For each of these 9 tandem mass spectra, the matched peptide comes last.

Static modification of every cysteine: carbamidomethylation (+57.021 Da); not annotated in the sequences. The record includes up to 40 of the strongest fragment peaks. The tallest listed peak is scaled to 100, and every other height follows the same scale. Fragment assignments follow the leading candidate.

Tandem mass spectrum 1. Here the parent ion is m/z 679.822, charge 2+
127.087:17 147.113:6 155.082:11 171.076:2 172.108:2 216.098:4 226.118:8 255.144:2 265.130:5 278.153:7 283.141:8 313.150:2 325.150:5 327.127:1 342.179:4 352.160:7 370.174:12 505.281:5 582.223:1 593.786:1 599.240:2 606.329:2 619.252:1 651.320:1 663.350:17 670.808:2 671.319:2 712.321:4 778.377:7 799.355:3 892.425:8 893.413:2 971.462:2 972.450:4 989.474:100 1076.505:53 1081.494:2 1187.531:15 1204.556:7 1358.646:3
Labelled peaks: 147.11 (y_1), 278.15 (y_2), 505.28 (y_4), 606.33 (y_5), 663.35 (y_6), 778.38 (y_7), 892.43 (y_8), 989.47 (y_9), 1076.51 (y_10), 1204.56 (y_11), 155.08 (b_2), 283.14 (b_3), 370.17 (b_4), 1081.49 (b_11), 971.46 (y_9-H2O), 972.45 (y_9-NH3), 1187.53 (y_11-NH3), 593.79 (y_11-H2O^2+), 265.13 (b_3-H2O), 352.16 (b_4-H2O), 127.09 (a_2), 255.14 (a_3), 342.18 (a_4), 1358.65 (parent), 216.10 (internal QS), 226.12 (internal PQ), 313.15 (internal PQS), 599.24 (internal PNDGTN)
Leading candidate: GPQSPNDGTNLMK
Confidence: high
Calculated monoisotopic mass: 1357.6296 Da | Precursor neutral mass: 1357.629 Da | Order taken from the database: G1-P2, N10-L11

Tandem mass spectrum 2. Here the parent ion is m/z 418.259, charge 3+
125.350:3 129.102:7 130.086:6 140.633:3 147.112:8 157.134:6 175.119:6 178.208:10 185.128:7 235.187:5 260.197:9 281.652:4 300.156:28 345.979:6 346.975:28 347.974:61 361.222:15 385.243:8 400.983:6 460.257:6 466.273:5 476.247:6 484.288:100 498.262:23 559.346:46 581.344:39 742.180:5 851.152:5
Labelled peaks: 147.11 (y_1), 260.20 (y_2), 559.35 (y_5), 385.24 (y_7^2+), 484.29 (b_4), 581.34 (b_5), 129.10 (y_1-H2O), 130.09 (y_1-NH3), 466.27 (b_4-H2O), 300.16 (internal LGE)
Leading candidate: RVLDPLGELIK
Confidence: high
Calculated monoisotopic mass: 1251.7551 Da | Precursor neutral mass: 1251.755 Da | Order taken from the database: R1-D4, G7-L9

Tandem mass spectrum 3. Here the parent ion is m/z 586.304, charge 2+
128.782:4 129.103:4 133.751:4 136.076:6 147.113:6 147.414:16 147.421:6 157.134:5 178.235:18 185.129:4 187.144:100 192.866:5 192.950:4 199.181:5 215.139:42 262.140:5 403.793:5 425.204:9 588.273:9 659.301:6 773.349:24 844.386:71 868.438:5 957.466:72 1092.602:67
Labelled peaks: 147.11 (y_1), 262.14 (y_2), 425.20 (y_3), 588.27 (y_4), 659.30 (y_5), 773.35 (y_6), 844.39 (y_7), 957.47 (y_8), 215.14 (b_2), 129.10 (y_1-H2O), 187.14 (a_2), 157.13 (internal IA-CO), 185.13 (internal IA), 136.08 (imm Y)
Leading candidate: TLIANAYYDK
Confidence: high
Calculated monoisotopic mass: 1170.5921 Da | Precursor neutral mass: 1170.593 Da | Order taken from the database: T1-L2

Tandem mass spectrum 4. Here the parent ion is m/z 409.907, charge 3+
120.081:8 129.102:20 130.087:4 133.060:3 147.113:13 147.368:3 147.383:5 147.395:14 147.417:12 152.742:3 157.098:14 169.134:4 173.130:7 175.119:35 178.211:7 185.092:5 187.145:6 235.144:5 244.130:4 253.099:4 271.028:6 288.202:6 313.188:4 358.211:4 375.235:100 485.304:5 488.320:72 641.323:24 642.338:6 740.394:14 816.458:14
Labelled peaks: 175.12 (y_1), 288.20 (y_2), 488.32 (y_4), 641.32 (b_6), 740.39 (b_7)
Leading candidate: KPETGQVTVLR
Confidence: fairly high
Calculated monoisotopic mass: 1226.6983 Da | Precursor neutral mass: 1226.699 Da | Order taken from the database: K1-Q6, T8-V9

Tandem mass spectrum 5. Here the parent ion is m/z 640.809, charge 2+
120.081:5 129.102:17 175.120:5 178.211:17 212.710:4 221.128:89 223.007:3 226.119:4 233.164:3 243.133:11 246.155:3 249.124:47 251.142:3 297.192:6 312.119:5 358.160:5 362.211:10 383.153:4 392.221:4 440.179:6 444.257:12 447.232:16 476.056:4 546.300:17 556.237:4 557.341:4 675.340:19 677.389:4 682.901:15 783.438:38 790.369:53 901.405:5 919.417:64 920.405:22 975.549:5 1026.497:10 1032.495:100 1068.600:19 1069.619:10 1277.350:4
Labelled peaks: 175.12 (y_1), 246.16 (y_2), 447.23 (y_4), 546.30 (y_5), 675.34 (y_6), 790.37 (y_7), 919.42 (y_8), 1032.50 (y_9), 249.12 (b_2), 362.21 (b_3), 901.41 (y_8-H2O), 221.13 (a_2), 243.13 (internal LE), 358.16 (internal LED), 120.08 (imm F)
Leading candidate: TFLEDEVSNAR
Confidence: high
Calculated monoisotopic mass: 1279.6044 Da | Precursor neutral mass: 1279.603 Da | Order taken from the database: T1-F2, S8-N9

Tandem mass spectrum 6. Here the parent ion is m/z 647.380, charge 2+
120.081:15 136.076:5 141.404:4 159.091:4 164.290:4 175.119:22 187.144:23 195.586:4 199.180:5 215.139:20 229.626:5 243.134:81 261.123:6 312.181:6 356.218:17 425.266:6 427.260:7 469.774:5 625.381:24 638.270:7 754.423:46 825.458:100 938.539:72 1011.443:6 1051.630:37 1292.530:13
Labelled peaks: 175.12 (y_1), 312.18 (y_2), 425.27 (y_3), 625.38 (y_5), 754.42 (y_6), 825.46 (y_7), 938.54 (y_8), 469.77 (y_8^2+), 1051.63 (y_9), 243.13 (b_2), 356.22 (b_3), 215.14 (a_2)
Leading candidate: LEILAESILHR
Confidence: high
Calculated monoisotopic mass: 1292.7452 Da | Precursor neutral mass: 1292.745 Da | Order taken from the database: L1-E2, S7-I8

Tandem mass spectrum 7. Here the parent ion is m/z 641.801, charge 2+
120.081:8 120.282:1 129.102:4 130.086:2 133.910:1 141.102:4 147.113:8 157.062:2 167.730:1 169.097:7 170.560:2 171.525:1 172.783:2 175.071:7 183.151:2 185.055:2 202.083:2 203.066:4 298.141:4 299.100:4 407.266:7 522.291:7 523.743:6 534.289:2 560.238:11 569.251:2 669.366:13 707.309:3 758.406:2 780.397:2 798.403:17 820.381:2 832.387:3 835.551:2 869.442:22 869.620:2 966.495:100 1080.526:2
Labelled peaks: 147.11 (y_1), 407.27 (y_3), 522.29 (y_4), 669.37 (y_5), 798.40 (y_6), 869.44 (y_7), 966.50 (y_8), 203.07 (b_2), 129.10 (y_1-H2O), 130.09 (y_1-NH3), 780.40 (y_6-H2O), 185.06 (b_2-H2O), 299.10 (b_3-H2O), 175.07 (a_2), 141.10 (internal PA-CO), 169.10 (internal PA), 202.08 (internal SN), 298.14 (internal PAE), 560.24 (internal PAEFD), 707.31 (internal PAEFDF), 120.08 (imm F)
Leading candidate: DSNPAEFDFLK
Confidence: high
Calculated monoisotopic mass: 1281.5877 Da | Precursor neutral mass: 1281.587 Da | Order taken from the database: D1-S2, F9-L10

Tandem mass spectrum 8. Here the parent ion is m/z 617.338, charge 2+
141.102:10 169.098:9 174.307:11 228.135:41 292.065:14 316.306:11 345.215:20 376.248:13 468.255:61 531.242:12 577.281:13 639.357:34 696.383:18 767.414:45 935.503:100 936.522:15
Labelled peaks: 639.36 (y_6), 696.38 (y_7), 767.41 (y_8), 935.50 (y_10), 468.26 (y_10^2+), 228.14 (b_3), 141.10 (internal AP-CO), 169.10 (internal AP)
Leading candidate: LGGAPAAGPQPAAR
Confidence: fairly high
Calculated monoisotopic mass: 1232.6626 Da | Precursor neutral mass: 1232.661 Da | Order taken from the database: L1-G3, P5-A6, P9-R14

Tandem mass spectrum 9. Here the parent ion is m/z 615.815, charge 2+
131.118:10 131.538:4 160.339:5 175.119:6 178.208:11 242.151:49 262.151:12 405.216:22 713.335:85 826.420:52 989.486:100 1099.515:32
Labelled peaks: 175.12 (y_1), 262.15 (y_2), 713.34 (y_7), 826.42 (y_8), 989.49 (y_9), 242.15 (b_2), 405.22 (b_3)
Leading candidate: IQYIGGHAESR
Confidence: high
Calculated monoisotopic mass: 1229.6153 Da | Precursor neutral mass: 1229.615 Da | Order taken from the database: I1-Q2, G5-E9

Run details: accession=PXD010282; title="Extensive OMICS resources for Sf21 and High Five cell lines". Species in the dataset: Spodoptera frugiperda and Trichoplusia ni. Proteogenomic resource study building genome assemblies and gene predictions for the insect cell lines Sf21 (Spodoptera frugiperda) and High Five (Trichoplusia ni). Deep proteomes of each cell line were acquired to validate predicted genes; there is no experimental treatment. Cleaved with trypsin. The peak lists were processed by MaxQuant, which moves fragments of known charge to their 1+ m/z.